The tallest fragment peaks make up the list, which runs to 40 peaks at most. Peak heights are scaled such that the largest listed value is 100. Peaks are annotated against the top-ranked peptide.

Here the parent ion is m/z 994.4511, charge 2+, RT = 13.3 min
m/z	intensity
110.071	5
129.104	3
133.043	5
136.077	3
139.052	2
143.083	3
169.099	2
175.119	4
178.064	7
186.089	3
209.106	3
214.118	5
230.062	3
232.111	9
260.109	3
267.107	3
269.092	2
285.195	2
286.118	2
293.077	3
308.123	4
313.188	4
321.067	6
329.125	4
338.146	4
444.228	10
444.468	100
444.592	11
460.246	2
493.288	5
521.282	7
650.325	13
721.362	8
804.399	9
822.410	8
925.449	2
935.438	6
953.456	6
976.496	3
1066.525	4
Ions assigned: 143.08 b2; 214.12 b3; 313.19 b4; 521.28 b6; 650.33 b7; 721.36 b8; 822.41 b9; 953.46 b10; 1066.53 b11; 804.40 b9-18; 935.44 b10-18; 493.29 a6; 925.45 a10; 338.15 int AHE; 110.07 imm(H); 133.04 imm(C(cam))
Putative peptide: AAAVAHEATMINNGQC[+57.0215]C[+57.0215]VA (prob. 99%)
Mods: carbamidomethylation on C16 and carbamidomethylation on C17
Formula: C79H130N26O28S3
Calculated mass: 1986.8710 Da
Share of listed intensity explained: 33%
Cleavages seen: 9 of 18
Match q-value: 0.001
Observed mass: 1986.888 Da
Order not fixed by the main ion series: A5-H6, N12-A19

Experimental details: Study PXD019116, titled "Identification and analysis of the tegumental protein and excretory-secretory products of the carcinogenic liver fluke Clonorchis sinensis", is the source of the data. The study's record names Rattus norvegicus and Clonorchis sinensis. Recorded for this sample: time: adult stage. Peptides were generated by digestion with trypsin. Spectrometer: LTQ Orbitrap Elite.